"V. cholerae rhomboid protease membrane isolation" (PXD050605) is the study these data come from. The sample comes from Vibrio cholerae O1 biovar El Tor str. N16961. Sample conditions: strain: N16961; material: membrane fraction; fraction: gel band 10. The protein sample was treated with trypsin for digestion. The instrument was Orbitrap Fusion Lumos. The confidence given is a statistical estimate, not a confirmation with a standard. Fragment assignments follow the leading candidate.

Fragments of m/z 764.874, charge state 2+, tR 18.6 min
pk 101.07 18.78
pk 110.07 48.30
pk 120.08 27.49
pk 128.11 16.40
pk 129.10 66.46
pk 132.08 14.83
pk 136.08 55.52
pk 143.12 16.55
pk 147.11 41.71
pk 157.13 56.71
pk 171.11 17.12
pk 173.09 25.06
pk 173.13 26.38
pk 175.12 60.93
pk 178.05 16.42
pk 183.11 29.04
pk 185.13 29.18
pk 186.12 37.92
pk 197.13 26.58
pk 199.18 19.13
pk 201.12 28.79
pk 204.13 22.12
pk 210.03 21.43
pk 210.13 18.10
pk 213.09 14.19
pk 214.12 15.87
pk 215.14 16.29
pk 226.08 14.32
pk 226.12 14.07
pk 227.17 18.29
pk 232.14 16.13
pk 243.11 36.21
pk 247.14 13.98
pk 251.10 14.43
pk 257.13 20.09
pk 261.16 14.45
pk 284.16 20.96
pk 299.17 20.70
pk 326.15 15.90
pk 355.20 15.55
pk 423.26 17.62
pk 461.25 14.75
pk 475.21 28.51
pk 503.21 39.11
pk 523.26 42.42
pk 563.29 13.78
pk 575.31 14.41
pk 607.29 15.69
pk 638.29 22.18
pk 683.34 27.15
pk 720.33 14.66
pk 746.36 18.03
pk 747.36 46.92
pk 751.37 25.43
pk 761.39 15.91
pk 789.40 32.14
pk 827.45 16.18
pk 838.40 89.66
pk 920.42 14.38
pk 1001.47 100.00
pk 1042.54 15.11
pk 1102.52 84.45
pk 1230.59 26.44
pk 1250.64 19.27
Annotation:
mz,ion
1001.47,y8
838.40,y7
1102.52,y9
175.12,y1
157.13,a2
136.08,immonium Y
523.26,y4
185.13,b2
1230.59,y10
751.37,y6
638.29,y5
299.17,b3
101.07,immonium Q
232.14,y2
Best match: ALNQTYSLDYQGR (confidence 99%)
PTMs: none; Chemical formula: C66H101N19O23; Theoretical neutral mass: 1527.7318 Da; Intensity explained: 37%; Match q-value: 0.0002; Source protein: D-amino acid dehydrogenase (dadA, Q9KTV1); Position in protein: 122-134; Observed mass: 1527.733 Da; Residues the ladder does not order: A1-L2, Y10-Q11